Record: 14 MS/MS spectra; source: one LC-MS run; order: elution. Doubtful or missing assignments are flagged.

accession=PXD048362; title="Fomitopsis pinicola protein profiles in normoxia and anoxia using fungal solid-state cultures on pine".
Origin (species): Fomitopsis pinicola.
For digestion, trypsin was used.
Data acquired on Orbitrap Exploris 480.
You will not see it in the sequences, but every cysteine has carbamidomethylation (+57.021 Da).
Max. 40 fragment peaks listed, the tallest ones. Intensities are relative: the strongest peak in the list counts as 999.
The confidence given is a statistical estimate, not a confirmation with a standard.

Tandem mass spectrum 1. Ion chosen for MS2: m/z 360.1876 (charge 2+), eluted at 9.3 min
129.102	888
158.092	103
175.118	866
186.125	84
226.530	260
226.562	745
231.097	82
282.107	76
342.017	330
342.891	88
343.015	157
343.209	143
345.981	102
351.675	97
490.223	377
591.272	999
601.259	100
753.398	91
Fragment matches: 591.272: y6, 186.125: b2, 129.102: y1-H2O, 351.675: parent-NH3²⁺
ID: KGDSQGK
Estimated probability: 0.60

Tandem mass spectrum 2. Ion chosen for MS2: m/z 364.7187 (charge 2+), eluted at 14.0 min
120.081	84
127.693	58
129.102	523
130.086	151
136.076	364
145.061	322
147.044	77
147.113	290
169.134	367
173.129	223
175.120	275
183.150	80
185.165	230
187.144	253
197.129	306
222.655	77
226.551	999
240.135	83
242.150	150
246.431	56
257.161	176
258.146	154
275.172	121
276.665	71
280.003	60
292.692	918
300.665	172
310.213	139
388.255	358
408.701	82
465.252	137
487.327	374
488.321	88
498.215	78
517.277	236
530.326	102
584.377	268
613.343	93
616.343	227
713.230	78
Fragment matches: 147.113: y1, 275.172: y2, 388.255: y3, 487.327: y4, 584.377: y5, 292.692: y5²⁺, 145.061: b2, 129.102: y1-H2O, 130.086: y1-NH3, 257.161: y2-H2O, 258.146: y2-NH3, 310.213: internal-PVL
ID: GSPVLQK
Estimated probability: 0.90
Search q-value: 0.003; Order not shown by the fragments: G1-S2

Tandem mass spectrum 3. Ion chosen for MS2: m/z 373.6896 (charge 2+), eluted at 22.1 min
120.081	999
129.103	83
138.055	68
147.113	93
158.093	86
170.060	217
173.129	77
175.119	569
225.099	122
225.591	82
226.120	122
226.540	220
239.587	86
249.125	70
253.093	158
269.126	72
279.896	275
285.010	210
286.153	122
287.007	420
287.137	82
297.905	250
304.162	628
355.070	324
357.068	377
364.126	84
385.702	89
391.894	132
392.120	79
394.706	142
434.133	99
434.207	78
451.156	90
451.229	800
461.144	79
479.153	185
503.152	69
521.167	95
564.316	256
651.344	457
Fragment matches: no assignments
ID: unidentified

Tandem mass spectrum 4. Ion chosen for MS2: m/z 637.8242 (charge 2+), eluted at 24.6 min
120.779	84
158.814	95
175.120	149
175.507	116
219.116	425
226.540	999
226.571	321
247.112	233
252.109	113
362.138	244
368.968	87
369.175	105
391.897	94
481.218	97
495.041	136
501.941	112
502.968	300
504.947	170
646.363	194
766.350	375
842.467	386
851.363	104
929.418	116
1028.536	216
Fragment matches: 646.363: y8, 842.467: y10, 1028.536: y12, 247.112: b2, 362.138: b3, 369.175: b4-CH4SO, 219.116: a2
ID: M(+15.99)VDAPVSGGVAGAK
Estimated probability: 0.90
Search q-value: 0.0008; Order not shown by the fragments: M1-V2, P5-V6, S7-K14

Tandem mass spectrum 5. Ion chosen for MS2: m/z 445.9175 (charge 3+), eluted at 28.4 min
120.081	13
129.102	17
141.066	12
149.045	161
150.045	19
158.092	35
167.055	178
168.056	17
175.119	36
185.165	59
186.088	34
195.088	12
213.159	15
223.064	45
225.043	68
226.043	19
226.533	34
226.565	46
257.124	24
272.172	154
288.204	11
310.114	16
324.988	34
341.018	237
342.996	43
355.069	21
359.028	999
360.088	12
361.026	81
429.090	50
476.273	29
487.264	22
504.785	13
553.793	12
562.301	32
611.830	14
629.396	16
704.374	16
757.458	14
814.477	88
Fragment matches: no assignments
ID: no confident match

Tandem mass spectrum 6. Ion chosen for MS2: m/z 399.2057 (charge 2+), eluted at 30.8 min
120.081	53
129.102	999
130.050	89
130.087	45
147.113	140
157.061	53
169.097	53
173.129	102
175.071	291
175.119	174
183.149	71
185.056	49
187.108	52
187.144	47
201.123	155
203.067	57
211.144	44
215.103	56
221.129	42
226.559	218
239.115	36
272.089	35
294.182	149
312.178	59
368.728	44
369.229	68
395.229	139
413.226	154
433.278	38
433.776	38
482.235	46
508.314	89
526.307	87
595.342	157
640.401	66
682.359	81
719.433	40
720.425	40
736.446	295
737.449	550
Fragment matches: 147.113: y1, 294.182: y2, 395.229: y3, 508.314: y4, 595.342: y5, 203.067: b2, 129.102: y1-H2O, 130.087: y1-NH3, 185.056: b2-H2O, 272.089: b3-H2O, 175.071: a2, 120.081: immonium F
ID: DSSLTFK
Estimated probability: 0.90
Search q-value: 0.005; Order not shown by the fragments: D1-S2

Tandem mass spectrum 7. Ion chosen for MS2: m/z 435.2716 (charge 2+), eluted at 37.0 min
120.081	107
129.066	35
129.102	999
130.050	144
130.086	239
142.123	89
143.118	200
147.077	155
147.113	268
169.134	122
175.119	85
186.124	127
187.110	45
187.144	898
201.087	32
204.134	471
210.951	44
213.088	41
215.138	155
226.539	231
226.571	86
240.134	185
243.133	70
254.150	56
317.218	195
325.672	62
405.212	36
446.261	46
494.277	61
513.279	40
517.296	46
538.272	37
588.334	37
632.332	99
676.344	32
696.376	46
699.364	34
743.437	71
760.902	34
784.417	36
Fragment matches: no assignments
ID: none found

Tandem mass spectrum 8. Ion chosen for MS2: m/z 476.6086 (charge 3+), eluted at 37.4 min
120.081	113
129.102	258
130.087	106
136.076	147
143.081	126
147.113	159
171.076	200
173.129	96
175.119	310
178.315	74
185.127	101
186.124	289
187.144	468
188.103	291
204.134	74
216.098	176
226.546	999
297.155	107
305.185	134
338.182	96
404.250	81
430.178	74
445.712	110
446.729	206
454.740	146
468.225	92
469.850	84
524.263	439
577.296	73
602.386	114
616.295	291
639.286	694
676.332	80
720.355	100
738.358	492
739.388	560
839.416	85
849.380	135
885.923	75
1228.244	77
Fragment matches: 147.113: y1, 305.185: y3, 404.250: y4, 602.386: y6, 616.295: b6, 129.102: y1-H2O, 130.087: y1-NH3, 454.740: b9-NH3²⁺
ID: GTDKDVPIVVVGTK
Estimated probability: 0.90
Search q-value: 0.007; Order not shown by the fragments: G1-V6, P7-I8, G12-T13

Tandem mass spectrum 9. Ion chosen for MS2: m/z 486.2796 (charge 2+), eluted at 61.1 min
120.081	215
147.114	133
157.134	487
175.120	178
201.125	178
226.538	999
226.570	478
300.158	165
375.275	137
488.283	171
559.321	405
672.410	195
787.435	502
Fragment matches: 175.120: y1, 488.283: y4, 559.321: y5, 672.410: y6, 787.435: y7, 300.158: b3, 157.134: a2
ID: ALDLAALER
Estimated probability: 0.95
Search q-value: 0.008; Order not shown by the fragments: A1-L2, A6-E8

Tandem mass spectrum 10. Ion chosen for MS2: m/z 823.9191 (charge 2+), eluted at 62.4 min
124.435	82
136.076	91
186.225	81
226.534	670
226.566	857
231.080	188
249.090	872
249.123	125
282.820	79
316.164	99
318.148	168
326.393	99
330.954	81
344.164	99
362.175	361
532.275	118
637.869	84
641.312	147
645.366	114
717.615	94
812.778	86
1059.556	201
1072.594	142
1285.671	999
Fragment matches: 532.275: y4, 645.366: y5, 1059.556: y9, 1285.671: y11, 249.090: b2, 362.175: b3, 231.080: b2-H2O, 344.164: b3-H2O, 641.312: internal-PETAEL
ID: M(+15.99)TLPETAELLEQQK
Estimated probability: 0.90
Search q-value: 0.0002; Order not shown by the fragments: M1-T2, P4-E5, T6-L9, E11-K14

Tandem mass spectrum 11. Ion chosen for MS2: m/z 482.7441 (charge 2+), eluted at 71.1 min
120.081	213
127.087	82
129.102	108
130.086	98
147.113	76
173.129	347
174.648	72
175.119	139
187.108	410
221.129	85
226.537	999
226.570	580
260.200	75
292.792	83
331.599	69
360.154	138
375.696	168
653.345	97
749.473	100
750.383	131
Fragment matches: 147.113: y1, 260.200: y2, 653.345: y5, 750.383: y6, 375.696: y6²⁺, 129.102: y1-H2O, 130.086: y1-NH3, 187.108: a2, 360.154: internal-PFD, 120.081: immonium F
ID: DVPFDMIK
Estimated probability: 0.85
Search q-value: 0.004; Order not shown by the fragments: D1-V2, F4-M6

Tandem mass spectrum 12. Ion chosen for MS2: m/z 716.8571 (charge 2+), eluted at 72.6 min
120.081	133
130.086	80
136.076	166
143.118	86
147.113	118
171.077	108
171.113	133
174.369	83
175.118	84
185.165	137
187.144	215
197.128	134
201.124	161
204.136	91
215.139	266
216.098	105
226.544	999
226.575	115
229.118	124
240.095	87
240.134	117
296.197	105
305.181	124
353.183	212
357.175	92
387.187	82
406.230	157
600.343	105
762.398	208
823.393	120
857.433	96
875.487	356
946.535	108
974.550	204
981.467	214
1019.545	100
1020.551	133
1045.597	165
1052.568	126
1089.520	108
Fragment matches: 175.118: y1, 823.393: y7, 981.467: y9, 240.095: b2, 353.183: b3, 136.076: immonium Y
ID: (-17.03)-QQLVSAGYDDVVR
Estimated probability: 0.90
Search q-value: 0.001; Order not shown by the fragments: Q1-Q2, S5-A6, G7-V12

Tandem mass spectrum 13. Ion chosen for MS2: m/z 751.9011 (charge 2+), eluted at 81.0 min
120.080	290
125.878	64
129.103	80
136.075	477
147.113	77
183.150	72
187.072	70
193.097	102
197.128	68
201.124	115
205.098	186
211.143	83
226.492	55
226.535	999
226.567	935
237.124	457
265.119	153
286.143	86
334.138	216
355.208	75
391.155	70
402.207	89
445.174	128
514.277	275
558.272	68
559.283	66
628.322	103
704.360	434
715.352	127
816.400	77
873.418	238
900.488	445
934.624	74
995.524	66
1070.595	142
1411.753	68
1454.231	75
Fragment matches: 147.113: y1, 704.360: y6, 900.488: y8, 1070.595: y10, 205.098: b2, 334.138: b3, 129.103: y1-H2O, 286.143: internal-GEV, 445.174: internal-PSME, 120.080: immonium F
ID: FGEVGLPVPSMEIK
Estimated probability: 0.90
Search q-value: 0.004; Order not shown by the fragments: F1-G2, G5-L6, P7-V8, P9-I13

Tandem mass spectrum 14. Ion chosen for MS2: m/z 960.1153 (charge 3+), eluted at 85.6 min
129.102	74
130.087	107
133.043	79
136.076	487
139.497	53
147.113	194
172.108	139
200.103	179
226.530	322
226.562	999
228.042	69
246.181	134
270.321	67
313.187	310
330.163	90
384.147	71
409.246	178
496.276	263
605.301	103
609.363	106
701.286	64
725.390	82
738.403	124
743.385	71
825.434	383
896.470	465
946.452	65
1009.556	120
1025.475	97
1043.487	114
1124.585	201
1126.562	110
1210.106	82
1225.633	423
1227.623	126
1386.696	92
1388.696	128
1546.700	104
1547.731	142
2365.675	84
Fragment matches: no assignments
ID: no confident match
A peptide near this m/z would explain some peaks: QAILSETGGGETTSCYTDLASELSYVK [z=3] - 147.113: y1, 200.103: b2, 246.181: y2, 313.187: b3, 409.246: y3, 496.276: y4, 609.363: y5, 738.403: y6, 825.434: y7, 896.470: y8, 1009.556: y9, 1124.585: y10, 1225.633: y11, 1388.696: y12